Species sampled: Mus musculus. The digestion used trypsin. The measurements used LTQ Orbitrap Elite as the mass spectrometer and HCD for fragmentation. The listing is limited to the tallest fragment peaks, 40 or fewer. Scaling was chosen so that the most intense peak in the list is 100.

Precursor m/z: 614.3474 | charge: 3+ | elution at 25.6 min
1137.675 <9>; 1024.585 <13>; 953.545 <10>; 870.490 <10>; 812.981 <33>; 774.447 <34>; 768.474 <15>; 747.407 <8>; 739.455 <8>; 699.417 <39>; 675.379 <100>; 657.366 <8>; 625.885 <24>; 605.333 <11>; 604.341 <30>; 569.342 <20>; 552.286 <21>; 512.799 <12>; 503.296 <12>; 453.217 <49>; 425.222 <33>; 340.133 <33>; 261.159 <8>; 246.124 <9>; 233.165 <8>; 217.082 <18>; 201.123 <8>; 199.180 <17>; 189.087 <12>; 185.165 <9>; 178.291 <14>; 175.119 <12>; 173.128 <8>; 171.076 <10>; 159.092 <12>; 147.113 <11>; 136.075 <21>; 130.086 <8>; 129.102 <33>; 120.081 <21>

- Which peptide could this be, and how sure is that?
  TDGGLFLLADVSHKVIR
Assignment confidence: almost certain

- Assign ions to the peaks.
  120.081: immonium F | 175.119: y1 | 189.087: a2 | 217.082: b2 | 512.799: y9^2 | 569.342: y10^2 | 625.885: y11^2 | 699.417: y12^2 | 739.455: y6 | 812.981: y15^2 | 870.490: y16^2 | 953.545: y8 | 1024.585: y9 | 1137.675: y10

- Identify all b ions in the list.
  b2.

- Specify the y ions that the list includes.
  y1, y6, y8, y9, y10, y11, y12, y15 and y16.